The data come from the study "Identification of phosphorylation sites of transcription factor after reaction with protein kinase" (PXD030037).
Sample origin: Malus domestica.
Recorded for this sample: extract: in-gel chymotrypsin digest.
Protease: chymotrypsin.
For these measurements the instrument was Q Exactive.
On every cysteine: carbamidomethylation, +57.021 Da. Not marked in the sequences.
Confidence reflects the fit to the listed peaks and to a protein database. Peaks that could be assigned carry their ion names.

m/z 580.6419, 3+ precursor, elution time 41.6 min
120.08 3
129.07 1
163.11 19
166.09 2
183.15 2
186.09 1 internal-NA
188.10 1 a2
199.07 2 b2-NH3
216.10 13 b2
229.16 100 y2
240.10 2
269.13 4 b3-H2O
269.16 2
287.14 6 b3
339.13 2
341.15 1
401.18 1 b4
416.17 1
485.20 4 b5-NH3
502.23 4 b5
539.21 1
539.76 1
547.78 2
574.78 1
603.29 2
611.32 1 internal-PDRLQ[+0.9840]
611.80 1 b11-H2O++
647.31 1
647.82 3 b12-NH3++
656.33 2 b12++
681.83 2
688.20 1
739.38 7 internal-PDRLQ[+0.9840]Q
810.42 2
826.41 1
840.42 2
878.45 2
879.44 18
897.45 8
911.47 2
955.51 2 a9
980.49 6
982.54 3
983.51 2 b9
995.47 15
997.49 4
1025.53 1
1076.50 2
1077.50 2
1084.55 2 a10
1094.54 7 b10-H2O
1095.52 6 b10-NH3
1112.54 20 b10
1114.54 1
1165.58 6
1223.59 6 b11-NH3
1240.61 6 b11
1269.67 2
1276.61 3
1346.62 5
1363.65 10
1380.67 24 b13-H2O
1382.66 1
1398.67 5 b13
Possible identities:
1. TNANTPDRLQ[+0.9840]QASLPL [95%]
Molecular formula: C73H122N22O27
Bonds covered: 10 of 15
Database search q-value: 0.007
Observed mass: 1738.904 Da
Residues whose order the peaks leave open: T1-N2, P6-L9, P15-L16